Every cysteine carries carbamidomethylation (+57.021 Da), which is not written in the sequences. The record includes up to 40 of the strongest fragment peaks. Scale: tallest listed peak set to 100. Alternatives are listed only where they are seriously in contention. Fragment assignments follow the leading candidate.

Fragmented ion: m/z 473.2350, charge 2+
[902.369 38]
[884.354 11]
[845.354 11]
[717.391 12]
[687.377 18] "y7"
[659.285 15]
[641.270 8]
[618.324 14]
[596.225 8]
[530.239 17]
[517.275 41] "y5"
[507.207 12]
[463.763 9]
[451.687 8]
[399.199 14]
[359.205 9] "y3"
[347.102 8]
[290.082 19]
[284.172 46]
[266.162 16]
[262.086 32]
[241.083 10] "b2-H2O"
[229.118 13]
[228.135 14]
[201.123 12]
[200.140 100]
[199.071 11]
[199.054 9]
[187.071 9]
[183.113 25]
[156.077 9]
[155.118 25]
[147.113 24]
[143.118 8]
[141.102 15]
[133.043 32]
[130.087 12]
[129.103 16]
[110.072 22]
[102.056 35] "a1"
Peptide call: EEGLGTSPR 90%
Formula: C38H64N12O16
Calculated mass: 944.4563 Da
Error: -0.9 ppm
Cleavages seen: 3 of 8
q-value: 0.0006
Precursor neutral mass: 944.455 Da

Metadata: Experimental condition: organism: Gallus gallus; fraction: high-pH fraction 7. Proteins were subjected to digestion with trypsin. The instrument in this experiment was Q Exactive; ions were fragmented by HCD.